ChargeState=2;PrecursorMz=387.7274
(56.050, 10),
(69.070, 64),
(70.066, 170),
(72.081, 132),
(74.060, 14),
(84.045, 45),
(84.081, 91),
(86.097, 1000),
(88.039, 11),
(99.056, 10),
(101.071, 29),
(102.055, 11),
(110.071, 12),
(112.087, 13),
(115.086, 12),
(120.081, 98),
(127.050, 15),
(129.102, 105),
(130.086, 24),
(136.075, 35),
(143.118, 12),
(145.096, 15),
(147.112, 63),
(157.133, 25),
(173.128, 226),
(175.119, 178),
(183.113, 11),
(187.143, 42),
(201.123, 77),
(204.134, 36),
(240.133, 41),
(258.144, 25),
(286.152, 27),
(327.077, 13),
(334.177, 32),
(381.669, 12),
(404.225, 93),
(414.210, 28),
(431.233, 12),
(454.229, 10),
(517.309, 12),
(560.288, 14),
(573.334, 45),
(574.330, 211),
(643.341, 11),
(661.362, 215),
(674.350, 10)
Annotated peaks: 175.119 [y1+], 404.225 [y4+], 517.309 [y5+], 574.330 [y6+], 661.362 [y7+], 201.123 [b2+], 258.144 [b3+], 183.113 [b2-H2O+], 240.133 [b3-H2O+], 173.128 [a2+], 86.097 [Imm-L/I], 112.087 [Imm-R-NH3]
Candidate sequences:
1. ISGLSAAR: 99%
Modifications: none
Theoretical neutral mass: 773.4396 Da
Mass error: +0.9 ppm
Matched intensity: 62%
Backbone bonds with an ion: 5 of 7
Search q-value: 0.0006
Protein match: mRNA 3'-end-processing protein RNA14 (RNA14, P25298)
Residues: 426-433
Protein's organism: Saccharomyces cerevisiae

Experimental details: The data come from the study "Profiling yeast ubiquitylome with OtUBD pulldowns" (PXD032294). Species sampled: Saccharomyces cerevisiae. Experimental condition: material: whole cell lysate, affinity pulldown eluate; medium: YPD; time: mid-exponential phase. Proteins were proteolysed with trypsin. The spectra were recorded on Q Exactive.